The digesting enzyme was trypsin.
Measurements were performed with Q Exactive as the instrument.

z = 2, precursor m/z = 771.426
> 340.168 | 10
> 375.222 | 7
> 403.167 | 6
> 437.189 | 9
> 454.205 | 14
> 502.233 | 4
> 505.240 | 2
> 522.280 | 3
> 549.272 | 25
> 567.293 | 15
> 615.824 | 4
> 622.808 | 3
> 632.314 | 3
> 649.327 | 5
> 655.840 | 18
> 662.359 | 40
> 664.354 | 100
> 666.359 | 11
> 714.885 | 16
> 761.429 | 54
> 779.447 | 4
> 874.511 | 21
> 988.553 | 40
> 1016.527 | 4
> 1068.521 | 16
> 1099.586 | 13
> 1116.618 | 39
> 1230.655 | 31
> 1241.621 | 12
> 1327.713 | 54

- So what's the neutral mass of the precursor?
  The neutral mass is 1540.837 Da, from (m/z − 1.00728) × 2.

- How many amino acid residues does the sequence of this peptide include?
  Residue count: 13.

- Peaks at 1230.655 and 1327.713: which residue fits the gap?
  For a gap of 97.058, the match is proline (P), with residue mass 97.053.

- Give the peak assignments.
  375.22 is y3 | 403.17 is int LC(+71.04)D | 454.21 is int PNQN | 502.23 is int VLC(+71.04)D | 549.27 is y4 | 567.29 is int PNQNI | 615.82 is y10++ | 655.84 is y11-NH3++ | 662.36 is y5 | 664.35 is y11++ | 666.36 is int PNQNIV | 714.89 is y12++ | 761.43 is y6 | 874.51 is y7 | 988.55 is y8 | 1099.59 is y9-NH3 | 1116.62 is y9 | 1230.66 is y10 | 1327.71 is y11

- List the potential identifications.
  ITPNQNIVLC(+71.04)DIK [90%]

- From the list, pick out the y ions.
  y3, y4, y5, y6, y7, y8, y9, y10, y11 and y12.

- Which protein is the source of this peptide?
  Assimilatory sulfite reductase (ferredoxin), chloroplastic (SIR, Q9LZ66), residues 459 to 471; number of other genes with the same peptide: 1.